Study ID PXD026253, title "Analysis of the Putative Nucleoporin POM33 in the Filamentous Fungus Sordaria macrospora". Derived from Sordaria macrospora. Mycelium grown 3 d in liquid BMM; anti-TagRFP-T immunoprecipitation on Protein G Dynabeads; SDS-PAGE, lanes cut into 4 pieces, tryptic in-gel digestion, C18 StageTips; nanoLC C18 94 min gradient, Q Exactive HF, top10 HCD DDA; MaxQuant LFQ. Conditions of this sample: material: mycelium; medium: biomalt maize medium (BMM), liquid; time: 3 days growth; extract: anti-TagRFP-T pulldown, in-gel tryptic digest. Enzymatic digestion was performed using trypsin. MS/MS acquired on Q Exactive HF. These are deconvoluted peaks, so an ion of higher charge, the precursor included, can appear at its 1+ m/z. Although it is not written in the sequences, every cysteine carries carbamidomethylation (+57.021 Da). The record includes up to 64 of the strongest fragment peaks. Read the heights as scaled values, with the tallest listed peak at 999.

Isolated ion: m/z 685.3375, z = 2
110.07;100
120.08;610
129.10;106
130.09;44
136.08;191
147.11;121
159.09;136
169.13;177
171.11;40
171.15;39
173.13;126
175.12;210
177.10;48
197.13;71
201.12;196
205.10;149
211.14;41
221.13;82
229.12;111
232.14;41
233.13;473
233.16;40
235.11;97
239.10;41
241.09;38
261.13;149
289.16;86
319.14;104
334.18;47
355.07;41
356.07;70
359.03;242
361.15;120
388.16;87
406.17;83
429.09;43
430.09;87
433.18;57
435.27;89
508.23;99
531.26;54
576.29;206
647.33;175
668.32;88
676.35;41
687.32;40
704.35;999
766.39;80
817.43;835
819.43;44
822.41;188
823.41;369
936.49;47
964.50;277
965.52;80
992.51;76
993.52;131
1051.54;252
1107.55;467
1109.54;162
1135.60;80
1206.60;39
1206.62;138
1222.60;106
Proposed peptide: FGNSFLGATWNR
Confidence: 99%
Formula: C63H88N18O17; Calculated monoisotopic mass: 1368.6575 Da; Mass error: +2.2 ppm; Backbone bonds with an ion: 10 of 11; Organism: Sordaria macrospora; Measured neutral mass: 1368.660 Da; Residues the ladder does not order: T9-W10
Identified fragments:
704.35  y6
817.43  y7
120.08  imm F
964.50  y8
1051.54  y9
175.12  y1
576.29  y4
647.33  y5
205.10  b2
159.09  imm W
1222.60  y11
319.14  b3
235.11  int(SF)
388.16  b4-H2O
289.16  y2
406.17  b4
177.10  a2
687.32  y6-NH3
171.11  int(LG)